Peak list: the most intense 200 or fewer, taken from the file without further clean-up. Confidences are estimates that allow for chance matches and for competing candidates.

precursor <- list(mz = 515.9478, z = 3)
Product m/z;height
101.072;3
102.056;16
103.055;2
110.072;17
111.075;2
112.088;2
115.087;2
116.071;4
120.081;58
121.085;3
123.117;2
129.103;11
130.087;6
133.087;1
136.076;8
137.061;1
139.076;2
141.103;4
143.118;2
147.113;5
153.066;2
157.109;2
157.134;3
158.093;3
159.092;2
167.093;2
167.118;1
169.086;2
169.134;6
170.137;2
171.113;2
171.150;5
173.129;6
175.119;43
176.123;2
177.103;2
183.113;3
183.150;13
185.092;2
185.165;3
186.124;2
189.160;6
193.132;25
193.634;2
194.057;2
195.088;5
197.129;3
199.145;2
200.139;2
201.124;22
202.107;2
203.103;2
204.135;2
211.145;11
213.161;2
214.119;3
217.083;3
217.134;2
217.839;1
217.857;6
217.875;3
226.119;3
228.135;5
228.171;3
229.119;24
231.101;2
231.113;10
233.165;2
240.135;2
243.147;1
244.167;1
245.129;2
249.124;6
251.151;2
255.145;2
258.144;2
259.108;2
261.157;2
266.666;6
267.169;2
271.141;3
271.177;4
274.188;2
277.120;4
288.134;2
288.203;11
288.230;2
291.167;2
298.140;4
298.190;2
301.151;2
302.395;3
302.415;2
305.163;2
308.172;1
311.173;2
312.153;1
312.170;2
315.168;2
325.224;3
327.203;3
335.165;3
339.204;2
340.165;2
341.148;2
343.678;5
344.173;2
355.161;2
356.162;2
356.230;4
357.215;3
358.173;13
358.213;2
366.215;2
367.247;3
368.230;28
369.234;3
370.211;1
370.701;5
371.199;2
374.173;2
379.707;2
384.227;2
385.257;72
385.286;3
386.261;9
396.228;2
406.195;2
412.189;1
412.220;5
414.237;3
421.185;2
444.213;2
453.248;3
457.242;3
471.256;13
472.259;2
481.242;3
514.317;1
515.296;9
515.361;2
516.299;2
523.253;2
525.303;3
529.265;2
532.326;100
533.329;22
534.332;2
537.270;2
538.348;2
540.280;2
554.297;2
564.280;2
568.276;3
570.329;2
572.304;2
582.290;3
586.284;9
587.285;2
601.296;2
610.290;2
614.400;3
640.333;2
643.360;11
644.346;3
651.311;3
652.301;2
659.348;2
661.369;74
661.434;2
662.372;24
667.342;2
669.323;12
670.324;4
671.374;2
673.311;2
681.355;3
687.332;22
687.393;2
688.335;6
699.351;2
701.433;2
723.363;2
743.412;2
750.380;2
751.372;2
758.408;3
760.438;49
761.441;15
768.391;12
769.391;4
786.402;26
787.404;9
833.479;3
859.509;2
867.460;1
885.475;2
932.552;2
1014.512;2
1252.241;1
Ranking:
1. DK[+114.0429]LDTVVEFPIR (firm, 99%)
Modifications: a diglycine remnant of ubiquitin on K2 | Calculated mass: 1544.8199 Da | Share of listed intensity explained: 72% | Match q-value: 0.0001 | From protein: Ubiquitin carboxyl-terminal hydrolase 4 (USP4, Q13107) | Neutral mass: 1544.822 Da | Order taken from the database: D1-K2
Marked peaks: 532.326 -> y4, 661.369 -> y5, 385.257 -> y3, 120.081 -> immonium F, 760.438 -> y6, 175.119 -> y1, 368.230 -> y3-NH3, 786.402 -> b6, 193.132 -> y3++, 229.119 -> internal LD, 662.372 -> y5 iso1, 687.332 -> b5, 201.124 -> internal TV, 533.329 -> y4 iso1, 102.056 -> immonium E, 761.441 -> y6 iso1, 183.150 -> internal PI-CO, 358.173 -> b2, 471.256 -> b3, 669.323 -> b5-H2O, 768.391 -> b6-H2O, 643.360 -> y5-H2O, 211.145 -> internal PI, 288.203 -> y2, 386.261 -> y3 iso1, 586.284 -> b4, 787.404 -> b6 iso1, 688.335 -> b5 iso1, 249.124 -> internal EF-CO, 266.666 -> y4++, 173.129 -> internal TV-CO, 171.150 -> internal VV-CO, 769.391 -> b6-H2O iso1, 356.230 -> internal K[+114.0429]L, 271.177 -> y2-NH3, 277.120 -> internal EF, 670.324 -> b5-H2O iso1, 758.408 -> a6, 158.093 -> y1-NH3, 453.248 -> b3-H2O, 183.113 -> internal TV-H2O, 369.234 -> y3-NH3 iso1, 121.085 -> immonium F iso1, 568.276 -> b4-H2O, 367.247 -> y3-H2O, 217.083 -> internal DT, 644.346 -> y5-NH3, 335.165 -> b5-H2O++, 245.129 -> internal FP, 885.475 -> b7, 157.109 -> y1-H2O, 267.169 -> y4++ iso1, 572.304 -> internal K[+114.0429]LDT, 859.509 -> y7, 112.088 -> immonium R-NH3, 341.148 -> b2-NH3, 356.162 -> internal EFP-H2O, 534.332 -> y4 iso2, 340.165 -> b2-H2O, 217.134 -> internal FP-CO, 587.285 -> b4 iso1, 472.259 -> b3 iso1, 344.173 -> b5++, 1014.512 -> b8, 193.634 -> y3++ iso1, 176.123 -> y1 iso1, 259.108 -> internal EF-H2O, 374.173 -> internal EFP, 199.145 -> internal VV, 358.213 -> internal FPI, 743.412 -> y6-NH3, 514.317 -> y4-H2O, 867.460 -> b7-H2O

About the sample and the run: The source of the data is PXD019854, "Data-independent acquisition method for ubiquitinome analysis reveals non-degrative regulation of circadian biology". The sample was taken from Homo sapiens. Conditions of this sample: strain: U2OS; material: cells; treatment: MG132 (proteasome inhibitor); dose: 10 µM; time: 4 h; medium: DMEM with 10% fetal bovine serum; extract: diGly (K-ε-GG) antibody enrichment; fraction: pool P1. Enzymatic digestion was performed using trypsin. Fragmentation: HCD; instrument: Q Exactive.